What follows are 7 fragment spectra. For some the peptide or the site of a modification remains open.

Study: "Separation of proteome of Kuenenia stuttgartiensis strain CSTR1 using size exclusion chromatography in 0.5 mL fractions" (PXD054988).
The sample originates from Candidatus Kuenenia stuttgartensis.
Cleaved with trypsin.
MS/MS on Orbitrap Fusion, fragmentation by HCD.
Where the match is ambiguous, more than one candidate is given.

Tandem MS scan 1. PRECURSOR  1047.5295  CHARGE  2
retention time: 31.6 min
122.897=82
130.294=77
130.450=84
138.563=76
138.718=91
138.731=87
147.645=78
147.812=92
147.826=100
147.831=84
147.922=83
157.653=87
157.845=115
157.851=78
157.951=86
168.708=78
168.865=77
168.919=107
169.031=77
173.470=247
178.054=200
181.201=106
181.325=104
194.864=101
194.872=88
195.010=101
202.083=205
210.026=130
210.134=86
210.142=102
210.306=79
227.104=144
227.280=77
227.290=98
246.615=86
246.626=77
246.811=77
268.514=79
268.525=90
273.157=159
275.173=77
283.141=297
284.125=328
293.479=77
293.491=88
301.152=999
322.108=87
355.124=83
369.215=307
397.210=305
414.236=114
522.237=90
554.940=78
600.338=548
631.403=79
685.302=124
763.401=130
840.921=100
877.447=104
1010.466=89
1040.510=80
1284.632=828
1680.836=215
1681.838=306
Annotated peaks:
275.173 y2 +QK
600.338 y5 +PLD
763.401 y6 +Y
877.447 y7 +N
1040.510 y8 +Y
1284.632 y10 +PF
1680.836 y14
840.921 y14^2
202.083 b2 +NS
301.152 b3 +V
414.236 b4 +L
283.141 b3-H2O
284.125 b3-NH3
397.210 b4-NH3
273.157 a3
227.104 internal PE
522.237 internal PFYN
685.302 internal PFYNY
1681.838 y14 iso1
Putative peptide: NSVLPEGIPFYNYPLDQK - 99%
Mass error: -1.2 ppm; Cleavage: one end was not made by the enzyme

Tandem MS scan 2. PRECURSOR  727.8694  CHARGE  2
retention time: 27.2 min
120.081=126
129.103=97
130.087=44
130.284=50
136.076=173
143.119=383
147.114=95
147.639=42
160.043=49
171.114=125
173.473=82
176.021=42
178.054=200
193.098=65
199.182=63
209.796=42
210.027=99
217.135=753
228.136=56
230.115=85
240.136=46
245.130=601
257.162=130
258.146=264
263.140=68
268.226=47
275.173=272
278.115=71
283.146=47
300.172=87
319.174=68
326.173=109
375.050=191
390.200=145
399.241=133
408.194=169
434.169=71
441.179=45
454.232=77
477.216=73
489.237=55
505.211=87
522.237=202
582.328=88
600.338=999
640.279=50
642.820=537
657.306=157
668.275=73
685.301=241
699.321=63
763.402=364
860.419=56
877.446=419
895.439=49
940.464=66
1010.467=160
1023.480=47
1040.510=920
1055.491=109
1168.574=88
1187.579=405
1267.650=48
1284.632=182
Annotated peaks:
147.114 y1 +K
275.173 y2 +Q
390.200 y3 +D
600.338 y5 +PL
763.402 y6 +Y
877.446 y7 +N
1040.510 y8 +Y
1187.579 y9 +F
1284.632 y10 +P
642.820 y10^2
171.114 b2 +GI
129.103 y1-H2O
130.087 y1-NH3
257.162 y2-H2O
258.146 y2-NH3
582.328 y5-H2O
860.419 y7-NH3
1023.480 y8-NH3
143.119 a2
217.135 internal PF-CO
245.130 internal PF
278.115 internal YN
326.173 internal PLD
408.194 internal PFY
441.179 internal YNY
454.232 internal PLDQ
489.237 internal YPLD
522.237 internal PFYN
685.301 internal PFYNY
120.081 immonium F
136.076 immonium Y
Putative peptide: GIPFYNYPLDQK - 99%
Mass error: +0.1 ppm; Cleavage: one end was not made by the enzyme

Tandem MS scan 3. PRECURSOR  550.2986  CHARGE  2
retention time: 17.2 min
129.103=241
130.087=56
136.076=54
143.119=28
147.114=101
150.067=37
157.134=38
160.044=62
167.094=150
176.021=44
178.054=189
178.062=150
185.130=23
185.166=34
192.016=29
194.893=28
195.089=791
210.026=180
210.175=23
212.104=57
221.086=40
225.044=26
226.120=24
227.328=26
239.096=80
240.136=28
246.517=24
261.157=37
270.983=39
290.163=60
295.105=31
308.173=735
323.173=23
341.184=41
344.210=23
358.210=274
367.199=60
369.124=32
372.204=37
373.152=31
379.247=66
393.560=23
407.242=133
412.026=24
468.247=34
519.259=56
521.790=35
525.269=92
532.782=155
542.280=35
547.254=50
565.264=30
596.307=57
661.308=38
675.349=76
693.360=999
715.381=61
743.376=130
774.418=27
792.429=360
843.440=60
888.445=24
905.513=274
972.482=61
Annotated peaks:
147.114 y1 +K
367.199 y3 +GY
468.247 y4 +T
525.269 y5 +G
596.307 y6 +A
693.360 y7 +P
792.429 y8 +V
905.513 y9 +L
521.790 y10^2 +H
195.089 b2 +GH
308.173 b3 +L
407.242 b4 +V
129.103 y1-H2O
130.087 y1-NH3
675.349 y7-H2O
774.418 y8-H2O
290.163 b3-H2O
167.094 a2
379.247 a4
226.120 internal PAG
547.254 internal PAGTGY
136.076 immonium Y
Putative peptide: GHLVPAGTGYK - 99%
Mass error: +0.4 ppm; Cleavage: one end was not made by the enzyme

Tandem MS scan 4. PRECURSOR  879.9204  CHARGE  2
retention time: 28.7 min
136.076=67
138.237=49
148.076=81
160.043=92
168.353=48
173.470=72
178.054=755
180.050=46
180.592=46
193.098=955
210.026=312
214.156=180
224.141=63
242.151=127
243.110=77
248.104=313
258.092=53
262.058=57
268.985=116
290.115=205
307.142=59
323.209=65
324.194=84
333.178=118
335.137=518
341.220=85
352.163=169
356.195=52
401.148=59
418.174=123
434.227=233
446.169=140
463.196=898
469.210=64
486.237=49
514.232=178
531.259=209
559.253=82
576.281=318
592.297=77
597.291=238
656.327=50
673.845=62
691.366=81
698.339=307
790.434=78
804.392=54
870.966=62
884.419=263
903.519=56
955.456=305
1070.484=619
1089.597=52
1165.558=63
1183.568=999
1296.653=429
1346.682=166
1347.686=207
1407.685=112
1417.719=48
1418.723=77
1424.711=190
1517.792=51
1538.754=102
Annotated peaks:
333.178 y3 +GEK
434.227 y4 +T
597.291 y5 +Y
698.339 y6 +T
884.419 y7 +W
955.456 y8 +A
1070.484 y9 +D
1183.568 y10 +I
1296.653 y11 +I
1424.711 y12 +Q
1538.754 y13 +N
335.137 b2 +(cam)-YN
463.196 b3 +Q
576.281 b4 +I
804.392 b6 +ID
1165.558 y10-H2O
1407.685 y12-NH3
446.169 b3-NH3
559.253 b4-NH3
193.098 a1
307.142 a2
214.156 internal QI-CO
242.151 internal QI
243.110 internal NQ
356.195 internal NQI
486.237 internal IDAW
136.076 immonium Y
Putative peptide: (cam)-YNQIIDAWTYTGEK - 65%

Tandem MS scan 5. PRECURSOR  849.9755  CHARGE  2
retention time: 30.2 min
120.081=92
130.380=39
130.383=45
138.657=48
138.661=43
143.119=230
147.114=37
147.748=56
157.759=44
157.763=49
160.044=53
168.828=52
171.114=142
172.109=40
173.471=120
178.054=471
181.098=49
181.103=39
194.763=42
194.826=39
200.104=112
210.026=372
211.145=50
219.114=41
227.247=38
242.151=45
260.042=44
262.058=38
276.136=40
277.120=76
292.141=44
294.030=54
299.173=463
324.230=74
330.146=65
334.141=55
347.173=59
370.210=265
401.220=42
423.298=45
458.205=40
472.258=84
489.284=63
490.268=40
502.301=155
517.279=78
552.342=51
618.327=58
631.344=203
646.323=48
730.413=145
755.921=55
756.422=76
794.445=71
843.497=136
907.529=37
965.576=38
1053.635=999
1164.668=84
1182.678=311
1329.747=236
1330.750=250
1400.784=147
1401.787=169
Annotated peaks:
147.114 y1 +K
502.301 y5
631.344 y6 +E
730.413 y7 +V
843.497 y8 +L
1053.635 y10 +PI
1182.678 y11 +E
1329.747 y12 +F
1400.784 y13 +A
171.114 b2 +GI
299.173 b3 +Q
370.210 b4 +A
517.279 b5 +F
646.323 b6 +E
1164.668 y11-H2O
755.921 y14-H2O^2
143.119 a2
489.284 a5
618.327 a6
172.109 internal QA-CO
200.104 internal QA
211.145 internal PI
219.114 internal AF
242.151 internal IQ
277.120 internal FE
324.230 internal PIL
347.173 internal QAF
423.298 internal PILV
552.342 internal PILVE
120.081 immonium F
756.422 y14-H2O^2 iso1
1330.750 y12 iso1
1401.787 y13 iso1
Putative peptide: GIQAFEPILVEGNAIK - 99%
Mass error: +0.7 ppm; Cleavage: one end was not made by the enzyme

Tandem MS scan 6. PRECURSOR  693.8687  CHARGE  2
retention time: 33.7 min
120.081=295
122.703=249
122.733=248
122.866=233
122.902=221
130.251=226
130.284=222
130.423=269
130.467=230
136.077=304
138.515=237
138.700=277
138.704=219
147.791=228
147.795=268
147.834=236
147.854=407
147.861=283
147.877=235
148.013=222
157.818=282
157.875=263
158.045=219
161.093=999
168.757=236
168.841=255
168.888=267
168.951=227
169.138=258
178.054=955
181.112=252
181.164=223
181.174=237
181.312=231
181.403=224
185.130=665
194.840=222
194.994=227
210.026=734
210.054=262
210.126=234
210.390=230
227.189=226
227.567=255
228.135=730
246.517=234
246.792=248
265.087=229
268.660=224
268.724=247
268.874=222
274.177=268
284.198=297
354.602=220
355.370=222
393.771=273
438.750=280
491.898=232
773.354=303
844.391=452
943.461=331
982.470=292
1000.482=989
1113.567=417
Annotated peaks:
161.093 y2 +AA
274.177 y3 +I
228.135 b3 +GGL
773.354 b8
844.391 b9 +A
943.461 b10 +V
1000.482 b11 +G
1113.567 b12 +I
210.126 b3-H2O
982.470 b11-H2O
284.198 internal GII
Putative peptide: GGLVEEGMAVGIIAA - 99%
Mass error: +0.3 ppm; Cleavage: one end was not made by the enzyme

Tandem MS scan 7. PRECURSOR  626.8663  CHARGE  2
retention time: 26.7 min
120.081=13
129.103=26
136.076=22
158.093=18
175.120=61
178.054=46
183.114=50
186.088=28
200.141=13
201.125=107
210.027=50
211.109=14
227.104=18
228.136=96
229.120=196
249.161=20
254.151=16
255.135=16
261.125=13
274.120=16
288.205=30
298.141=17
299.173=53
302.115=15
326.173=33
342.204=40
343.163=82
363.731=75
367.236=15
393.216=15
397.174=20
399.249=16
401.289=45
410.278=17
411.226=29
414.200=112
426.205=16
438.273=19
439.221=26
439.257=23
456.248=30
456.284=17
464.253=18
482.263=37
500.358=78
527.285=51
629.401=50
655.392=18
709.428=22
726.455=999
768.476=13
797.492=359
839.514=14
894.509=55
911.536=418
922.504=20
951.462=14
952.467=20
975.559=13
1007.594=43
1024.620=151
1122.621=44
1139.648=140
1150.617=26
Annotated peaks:
175.120 y1 +R
288.205 y2 +I
401.289 y3 +I
500.358 y4 +V
629.401 y5 +E
726.455 y6 +P
363.731 y6^2
797.492 y7 +A
399.249 y7^2
911.536 y8 +N
1024.620 y9 +L
1139.648 y10 +D
229.120 b2 +ID
342.204 b3 +L
456.248 b4 +N
527.285 b5 +A
158.093 y1-NH3
709.428 y6-NH3
894.509 y8-NH3
1007.594 y9-NH3
1122.621 y10-NH3
211.109 b2-H2O
439.221 b4-NH3
201.125 a2
186.088 internal NA
200.141 internal LN-CO
227.104 internal PE
228.136 internal LN
298.141 internal APE
299.173 internal LNA
326.173 internal PEV
343.163 internal DLN
414.200 internal DLNA
439.257 internal PEVI
Putative peptide: IDLNAPEVIIR - 99%
Mass error: -0.5 ppm; Cleavage: one end was not made by the enzyme